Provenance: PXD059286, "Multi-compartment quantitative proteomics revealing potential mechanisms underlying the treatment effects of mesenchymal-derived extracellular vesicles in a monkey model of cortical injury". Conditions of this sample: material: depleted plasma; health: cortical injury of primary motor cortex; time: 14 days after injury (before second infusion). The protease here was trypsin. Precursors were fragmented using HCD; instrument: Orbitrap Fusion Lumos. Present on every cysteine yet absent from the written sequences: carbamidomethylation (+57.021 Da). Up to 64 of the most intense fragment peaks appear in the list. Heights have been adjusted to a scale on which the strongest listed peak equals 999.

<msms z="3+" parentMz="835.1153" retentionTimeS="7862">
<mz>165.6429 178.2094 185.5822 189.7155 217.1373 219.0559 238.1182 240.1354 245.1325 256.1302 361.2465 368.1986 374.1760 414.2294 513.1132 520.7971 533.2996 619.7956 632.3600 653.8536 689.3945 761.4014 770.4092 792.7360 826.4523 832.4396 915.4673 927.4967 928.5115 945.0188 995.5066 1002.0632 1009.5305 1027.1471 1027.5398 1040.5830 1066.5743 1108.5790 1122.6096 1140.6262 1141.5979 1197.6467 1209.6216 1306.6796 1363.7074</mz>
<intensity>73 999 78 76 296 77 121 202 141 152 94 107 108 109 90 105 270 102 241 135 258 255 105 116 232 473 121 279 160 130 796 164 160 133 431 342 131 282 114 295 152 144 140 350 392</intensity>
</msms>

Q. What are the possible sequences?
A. EKPQSSISGLLGPTLYAEVGDTIK, 99%

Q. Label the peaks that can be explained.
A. 238.1182 -> internal GPT-H2O, 240.1354 -> b2-H2O+, 256.1302 -> internal GPT, 361.2465 -> y3+, 533.2996 -> y5+, 632.3600 -> y6+, 653.8536 -> y12++, 761.4014 -> y7+, 770.4092 -> b7+, 832.4396 -> y8+, 927.4967 -> b18-H2O++, 995.5066 -> y9+, 1009.5305 -> b10-H2O+, 1027.5398 -> b10+, 1066.5743 -> y21-NH3++, 1108.5790 -> y10+, 1122.6096 -> b11-H2O+, 1140.6262 -> b11+, 1197.6467 -> b12+, 1209.6216 -> y11+, 1306.6796 -> y12+, 1363.7074 -> y13+